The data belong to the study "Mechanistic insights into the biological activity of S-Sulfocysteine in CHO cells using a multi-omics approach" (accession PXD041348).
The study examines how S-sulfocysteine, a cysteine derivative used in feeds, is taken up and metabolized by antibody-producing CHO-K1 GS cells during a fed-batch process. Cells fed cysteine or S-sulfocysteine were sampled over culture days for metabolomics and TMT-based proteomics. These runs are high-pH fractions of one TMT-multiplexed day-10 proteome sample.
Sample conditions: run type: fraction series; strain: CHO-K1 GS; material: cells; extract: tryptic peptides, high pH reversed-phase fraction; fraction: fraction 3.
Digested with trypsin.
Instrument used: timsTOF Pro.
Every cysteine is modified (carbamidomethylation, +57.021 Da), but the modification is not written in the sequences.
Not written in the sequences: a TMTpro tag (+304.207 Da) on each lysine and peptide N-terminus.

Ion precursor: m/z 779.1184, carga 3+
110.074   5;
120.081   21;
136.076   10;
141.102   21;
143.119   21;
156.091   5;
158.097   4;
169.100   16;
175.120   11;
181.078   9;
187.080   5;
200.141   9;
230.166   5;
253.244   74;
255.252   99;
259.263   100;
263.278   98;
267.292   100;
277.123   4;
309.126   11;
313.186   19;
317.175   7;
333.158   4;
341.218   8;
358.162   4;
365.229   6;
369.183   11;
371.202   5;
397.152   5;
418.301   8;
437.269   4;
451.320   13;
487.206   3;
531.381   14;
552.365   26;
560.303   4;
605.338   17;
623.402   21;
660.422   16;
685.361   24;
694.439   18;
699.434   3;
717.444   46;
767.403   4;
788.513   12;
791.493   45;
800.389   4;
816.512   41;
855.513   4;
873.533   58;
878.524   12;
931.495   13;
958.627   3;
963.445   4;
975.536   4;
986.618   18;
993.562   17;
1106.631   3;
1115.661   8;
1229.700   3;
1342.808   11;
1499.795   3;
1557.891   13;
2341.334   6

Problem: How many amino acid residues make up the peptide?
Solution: Residue count: 17.

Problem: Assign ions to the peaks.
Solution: 451.320 [y1]; 552.365 [y2]; 623.402 [y3]; 694.439 [y4]; 791.493 [y5]; 878.524 [y6]; 1106.631 [y8]; 418.301 [b1]; 531.381 [b2]; 660.422 [b3]; 717.444 [b4]; 816.512 [b5]; 873.533 [b6]; 986.618 [b7]; 1115.661 [b8]; 1229.700 [b9]; 975.536 [y7-H2O]; 699.434 [b4-H2O]; 788.513 [a5]; 958.627 [a7]

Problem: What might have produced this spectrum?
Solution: LLEGVGLENIDSPAATK
Estimated probability: 99%

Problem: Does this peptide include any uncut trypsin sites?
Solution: None present.

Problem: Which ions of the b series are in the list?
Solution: b1, b2, b3, b4, b5, b6, b7, b8 and b9.

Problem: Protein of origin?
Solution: DnaJ homolog subfamily C member 13 isoform X2 (Dnajc13, A0A9J7K856), residues 2158 to 2174 (shared; other genes: 1).

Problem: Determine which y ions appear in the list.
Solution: y1, y2, y3, y4, y5, y6 and y8.